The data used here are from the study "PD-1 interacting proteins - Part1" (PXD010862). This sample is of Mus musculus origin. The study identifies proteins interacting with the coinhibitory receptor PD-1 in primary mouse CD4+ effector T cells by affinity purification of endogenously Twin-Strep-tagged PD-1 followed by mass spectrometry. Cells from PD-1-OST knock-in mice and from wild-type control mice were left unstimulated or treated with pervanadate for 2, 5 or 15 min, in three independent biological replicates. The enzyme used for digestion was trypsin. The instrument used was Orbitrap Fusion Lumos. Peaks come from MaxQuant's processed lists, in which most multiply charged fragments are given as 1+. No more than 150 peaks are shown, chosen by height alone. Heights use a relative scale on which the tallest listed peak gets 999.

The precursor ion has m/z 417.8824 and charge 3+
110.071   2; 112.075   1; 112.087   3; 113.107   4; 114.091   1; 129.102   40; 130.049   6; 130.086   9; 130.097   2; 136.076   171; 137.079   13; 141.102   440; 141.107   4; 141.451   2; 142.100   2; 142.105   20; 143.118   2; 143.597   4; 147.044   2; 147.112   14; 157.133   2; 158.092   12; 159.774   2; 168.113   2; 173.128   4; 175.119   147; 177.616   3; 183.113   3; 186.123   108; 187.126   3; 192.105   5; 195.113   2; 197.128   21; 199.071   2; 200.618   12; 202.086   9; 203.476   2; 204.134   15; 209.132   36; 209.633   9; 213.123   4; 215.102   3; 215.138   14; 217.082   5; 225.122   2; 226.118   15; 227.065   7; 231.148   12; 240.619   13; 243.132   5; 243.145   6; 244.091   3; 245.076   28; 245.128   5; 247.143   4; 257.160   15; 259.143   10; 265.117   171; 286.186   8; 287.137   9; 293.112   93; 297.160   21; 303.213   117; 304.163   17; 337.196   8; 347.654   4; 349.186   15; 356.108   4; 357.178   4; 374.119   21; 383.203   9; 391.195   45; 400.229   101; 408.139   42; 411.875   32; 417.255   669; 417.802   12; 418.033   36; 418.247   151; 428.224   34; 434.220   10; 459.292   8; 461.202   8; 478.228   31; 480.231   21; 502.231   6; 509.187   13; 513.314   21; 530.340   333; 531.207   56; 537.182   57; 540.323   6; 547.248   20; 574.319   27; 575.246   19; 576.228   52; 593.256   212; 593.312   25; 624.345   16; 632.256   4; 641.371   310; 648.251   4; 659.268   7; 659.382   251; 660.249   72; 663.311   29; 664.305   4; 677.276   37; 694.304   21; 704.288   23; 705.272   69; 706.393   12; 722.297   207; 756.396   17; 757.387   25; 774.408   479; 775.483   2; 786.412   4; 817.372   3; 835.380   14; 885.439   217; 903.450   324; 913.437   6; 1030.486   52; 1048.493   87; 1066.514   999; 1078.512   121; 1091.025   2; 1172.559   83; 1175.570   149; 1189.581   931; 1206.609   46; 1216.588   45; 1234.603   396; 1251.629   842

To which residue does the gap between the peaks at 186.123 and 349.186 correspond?
Taking the difference yields 163.063, in agreement with tyrosine (Y), residue mass 163.063.

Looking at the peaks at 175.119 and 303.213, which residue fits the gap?
Here the gap is 128.094, a match for lysine (K) with its residue mass of 128.095.

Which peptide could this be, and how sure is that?
GKYEDEINKR
Estimated confidence: secure, 99%
Lower-ranked matches: nothing close

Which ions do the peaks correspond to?
112.087 is imm R-NH3, 136.076 is imm Y, 137.079 is imm Y 13C, 143.597 is y2-NH3++, 158.092 is y1-NH3+, 168.113 is b2-H2O+, 175.119 is y1+, 186.123 is b2+, 187.126 is b2+ 13C, 200.618 is y3-NH3++, 209.132 is y3++, 209.633 is y3++ 13C, 215.138 is int(EI-CO), 217.082 is int(ED-CO), 225.122 is int(EI-H2O), 227.065 is int(ED-H2O), 243.132 is int(EI), 243.145 is int(NK), 245.076 is int(ED), 257.160 is y4-NH3++, 265.117 is int(YE-CO), 286.186 is y2-NH3+, 293.112 is int(YE), 303.213 is y2+, 349.186 is b3+, 356.108 is int(EDE-H2O), 357.178 is int(EIN), 374.119 is int(EDE), 400.229 is y3-NH3+, 408.139 is int(YED), 411.875 is prec-H2O+++, 461.202 is b4-NH3+, 478.228 is b4+, 513.314 is y4-NH3+, 530.340 is y4+, 537.182 is int(YEDE), 575.246 is b5-H2O+, 576.228 is b5-NH3+, 593.256 is b5+, 641.371 is y5-H2O+, 659.382 is y5+, 694.304 is a6+, 704.288 is b6-H2O+, 705.272 is b6-NH3+, 722.297 is b6+, 756.396 is y6-H2O+, 757.387 is y6-NH3+, 774.408 is y6+, 817.372 is b7-H2O+, 835.380 is b7+, 885.439 is y7-H2O+, 903.450 is y7+, 1066.514 is y8+, 1251.629 is prec+